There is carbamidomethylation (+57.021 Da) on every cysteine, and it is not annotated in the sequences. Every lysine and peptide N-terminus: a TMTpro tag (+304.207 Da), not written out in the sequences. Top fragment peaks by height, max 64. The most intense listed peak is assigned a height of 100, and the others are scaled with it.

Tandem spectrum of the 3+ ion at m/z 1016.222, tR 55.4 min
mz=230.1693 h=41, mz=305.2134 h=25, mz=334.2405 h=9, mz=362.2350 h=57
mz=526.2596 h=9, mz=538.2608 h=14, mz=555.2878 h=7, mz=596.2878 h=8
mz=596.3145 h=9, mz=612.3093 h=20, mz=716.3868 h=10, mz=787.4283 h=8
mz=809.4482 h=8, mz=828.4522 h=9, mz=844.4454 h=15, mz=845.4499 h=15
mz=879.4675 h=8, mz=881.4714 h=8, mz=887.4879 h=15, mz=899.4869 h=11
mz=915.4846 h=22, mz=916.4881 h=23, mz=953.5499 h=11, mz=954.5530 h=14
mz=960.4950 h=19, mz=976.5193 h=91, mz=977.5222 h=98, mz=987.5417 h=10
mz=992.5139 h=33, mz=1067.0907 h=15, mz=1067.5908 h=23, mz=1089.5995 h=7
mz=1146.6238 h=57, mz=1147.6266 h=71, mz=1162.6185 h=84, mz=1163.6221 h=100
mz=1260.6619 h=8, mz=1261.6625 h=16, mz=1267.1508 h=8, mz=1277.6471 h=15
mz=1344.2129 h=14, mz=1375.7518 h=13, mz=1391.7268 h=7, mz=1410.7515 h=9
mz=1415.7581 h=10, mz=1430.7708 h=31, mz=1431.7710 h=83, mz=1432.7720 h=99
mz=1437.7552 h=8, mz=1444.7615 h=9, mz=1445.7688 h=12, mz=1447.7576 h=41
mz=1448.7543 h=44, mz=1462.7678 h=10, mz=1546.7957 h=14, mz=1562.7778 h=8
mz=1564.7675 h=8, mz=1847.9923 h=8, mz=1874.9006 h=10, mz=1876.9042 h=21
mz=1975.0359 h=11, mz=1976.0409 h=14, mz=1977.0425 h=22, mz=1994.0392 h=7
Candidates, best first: {"GPP[+15.9949]GSAGAPGKDGLNGLPGPIGP[+15.9949]P[+15.9949]GPR": "outside chance, 35%", "GPP[+15.9949]GSAGAPGKDGLNGLPGPIGPP[+15.9949]GP[+15.9949]R": "outside chance, 35%"}
Positional isomers that this scan does not fully resolve.
Peak assignments (first sequence):
mz=230.1693 h=41 assignment=unassigned, mz=305.2134 h=25 assignment=intact tag, mz=334.2405 h=9 assignment=a1, mz=362.2350 h=57 assignment=b1
mz=526.2596 h=9 assignment=unassigned, mz=538.2608 h=14 assignment=y5-NH3, mz=555.2878 h=7 assignment=y5, mz=596.2878 h=8 assignment=unassigned
mz=596.3145 h=9 assignment=unassigned, mz=612.3093 h=20 assignment=y6, mz=716.3868 h=10 assignment=b5, mz=787.4283 h=8 assignment=b6
mz=809.4482 h=8 assignment=unassigned, mz=828.4522 h=9 assignment=b13-H2O++, mz=844.4454 h=15 assignment=b7, mz=845.4499 h=15 assignment=b7 isotope
mz=879.4675 h=8 assignment=y9, mz=881.4714 h=8 assignment=unassigned, mz=887.4879 h=15 assignment=a8, mz=899.4869 h=11 assignment=unassigned
mz=915.4846 h=22 assignment=b8, mz=916.4881 h=23 assignment=b8 isotope, mz=953.5499 h=11 assignment=unassigned, mz=954.5530 h=14 assignment=unassigned
mz=960.4950 h=19 assignment=unassigned, mz=976.5193 h=91 assignment=y10, mz=977.5222 h=98 assignment=y10 isotope, mz=987.5417 h=10 assignment=unassigned
mz=992.5139 h=33 assignment=unassigned, mz=1067.0907 h=15 assignment=unassigned, mz=1067.5908 h=23 assignment=unassigned, mz=1089.5995 h=7 assignment=y11
mz=1146.6238 h=57 assignment=y12, mz=1147.6266 h=71 assignment=y12 isotope, mz=1162.6185 h=84 assignment=unassigned, mz=1163.6221 h=100 assignment=unassigned
mz=1260.6619 h=8 assignment=y13, mz=1261.6625 h=16 assignment=unassigned, mz=1267.1508 h=8 assignment=unassigned, mz=1277.6471 h=15 assignment=unassigned
mz=1344.2129 h=14 assignment=unassigned, mz=1375.7518 h=13 assignment=unassigned, mz=1391.7268 h=7 assignment=unassigned, mz=1410.7515 h=9 assignment=unassigned
mz=1415.7581 h=10 assignment=unassigned, mz=1430.7708 h=31 assignment=y15, mz=1431.7710 h=83 assignment=unassigned, mz=1432.7720 h=99 assignment=unassigned
mz=1437.7552 h=8 assignment=unassigned, mz=1444.7615 h=9 assignment=unassigned, mz=1445.7688 h=12 assignment=unassigned, mz=1447.7576 h=41 assignment=unassigned
mz=1448.7543 h=44 assignment=unassigned, mz=1462.7678 h=10 assignment=unassigned, mz=1546.7957 h=14 assignment=unassigned, mz=1562.7778 h=8 assignment=unassigned
mz=1564.7675 h=8 assignment=unassigned, mz=1847.9923 h=8 assignment=unassigned, mz=1874.9006 h=10 assignment=unassigned, mz=1876.9042 h=21 assignment=unassigned
mz=1975.0359 h=11 assignment=unassigned, mz=1976.0409 h=14 assignment=unassigned, mz=1977.0425 h=22 assignment=unassigned, mz=1994.0392 h=7 assignment=unassigned

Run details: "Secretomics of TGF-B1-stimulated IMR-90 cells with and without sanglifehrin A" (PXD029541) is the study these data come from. The sample is from Homo sapiens. Sample details: strain: IMR-90; material: lung fibroblast culture supernatant (secretome); method: TMT multiplexed, Orbitrap Fusion Lumos; extract: tryptic peptides. Digestion of the proteins employed trypsin.